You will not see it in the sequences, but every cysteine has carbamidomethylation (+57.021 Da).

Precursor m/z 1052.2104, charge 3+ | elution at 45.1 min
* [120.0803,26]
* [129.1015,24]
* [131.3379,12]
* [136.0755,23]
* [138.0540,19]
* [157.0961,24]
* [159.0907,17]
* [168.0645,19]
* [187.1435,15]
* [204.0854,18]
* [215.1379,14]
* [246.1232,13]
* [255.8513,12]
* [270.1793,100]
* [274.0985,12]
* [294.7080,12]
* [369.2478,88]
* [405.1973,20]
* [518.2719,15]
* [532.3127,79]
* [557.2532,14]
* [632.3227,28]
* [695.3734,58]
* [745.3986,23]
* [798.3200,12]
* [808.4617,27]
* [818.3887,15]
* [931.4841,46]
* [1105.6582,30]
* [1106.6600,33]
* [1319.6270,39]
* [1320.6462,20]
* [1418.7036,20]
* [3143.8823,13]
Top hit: (+43.01)-LLVYYIVTGEQTAELVSDSVWLNIEEK (prob. 0.90)
Modified residues: carbamylation on the N-terminus | Mass error: -0.9 ppm | Explained intensity: 67% | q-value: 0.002 | From protein: Complement C5 (C5, P01031) | Residues: 540-566 | Order taken from the database: V7-L15, S17-V20, E25-K27
Fragment ions: 405.1973 -> y3; 518.2719 -> y4; 632.3227 -> y5; 745.3986 -> y6; 931.4841 -> y7; 1319.6270 -> y11; 1418.7036 -> y12; 157.0961 -> b1; 270.1793 -> b2; 369.2478 -> b3; 532.3127 -> b4; 695.3734 -> b5; 808.4617 -> b6; 129.1015 -> a1; 136.0755 -> Imm-Y; 159.0907 -> Imm-W

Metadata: The sample under study is from Homo sapiens. Protease for the digest: trypsin. MS/MS on Q Exactive HF, fragmentation by HCD.